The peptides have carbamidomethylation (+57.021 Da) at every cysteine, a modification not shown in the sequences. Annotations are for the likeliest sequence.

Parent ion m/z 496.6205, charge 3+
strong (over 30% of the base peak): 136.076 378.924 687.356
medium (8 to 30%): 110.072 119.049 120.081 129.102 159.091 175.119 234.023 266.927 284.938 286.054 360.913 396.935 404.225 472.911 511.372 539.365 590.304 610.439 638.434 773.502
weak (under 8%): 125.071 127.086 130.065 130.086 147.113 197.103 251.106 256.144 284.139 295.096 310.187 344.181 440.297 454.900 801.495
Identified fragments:
175.119: y1 +R
404.225: y3 +TQ
590.304: y4 +W
687.356: y5 +P
344.181: y5++
440.297: b4
539.365: b5 +V
638.434: b6 +V
801.495: b7 +Y
197.103: b2-NH3
310.187: b3-NH3
511.372: a5
610.439: a6
773.502: a7
256.144: internal PW-CO
284.139: internal PW
136.076: immonium Y
159.091: immonium W
Best match: GRLLVVYPWTQR
Confidence: 99%
PTMs: none; Chemical formula: C70H110N20O16; Precursor error: -0.8 ppm; Measured neutral mass: 1486.840 Da; Cleavage: one end was not made by the enzyme

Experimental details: Species sampled: Rattus norvegicus. Sample conditions: method: nanoLC-MS/MS, data-dependent acquisition, label-free. The peptides result from digestion with trypsin.